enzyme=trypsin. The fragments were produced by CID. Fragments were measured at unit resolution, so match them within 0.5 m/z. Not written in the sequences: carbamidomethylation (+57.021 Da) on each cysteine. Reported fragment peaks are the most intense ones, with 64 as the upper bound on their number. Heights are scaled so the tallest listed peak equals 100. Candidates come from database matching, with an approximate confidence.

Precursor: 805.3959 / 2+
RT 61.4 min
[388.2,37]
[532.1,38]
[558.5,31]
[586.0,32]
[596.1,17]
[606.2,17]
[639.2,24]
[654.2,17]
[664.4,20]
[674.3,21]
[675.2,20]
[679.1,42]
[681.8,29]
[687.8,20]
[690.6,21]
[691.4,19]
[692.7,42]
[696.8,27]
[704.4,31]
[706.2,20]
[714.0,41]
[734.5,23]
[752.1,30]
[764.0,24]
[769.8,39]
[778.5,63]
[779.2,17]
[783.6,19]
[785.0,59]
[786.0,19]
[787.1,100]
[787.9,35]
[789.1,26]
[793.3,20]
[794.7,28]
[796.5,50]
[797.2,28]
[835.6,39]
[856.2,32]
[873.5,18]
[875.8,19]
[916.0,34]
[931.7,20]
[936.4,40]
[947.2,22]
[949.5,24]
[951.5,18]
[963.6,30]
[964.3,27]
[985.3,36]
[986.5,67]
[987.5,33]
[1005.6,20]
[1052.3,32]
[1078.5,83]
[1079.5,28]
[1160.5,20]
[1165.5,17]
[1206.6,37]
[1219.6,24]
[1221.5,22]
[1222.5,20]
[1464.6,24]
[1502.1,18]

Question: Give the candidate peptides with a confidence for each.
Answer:
* AFNAQDEEFGIAGLK, probability 99%

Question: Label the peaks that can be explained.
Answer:
1078.5 y10
796.5 precursor-H2O(2+)
769.8 y14(2+)
532.1 b5
388.2 y4
1206.6 y11
1052.3 b9
558.5 y6
963.6 y9
1079.5 y10 iso1
797.2 precursor-NH3(2+)
639.2 y12(2+)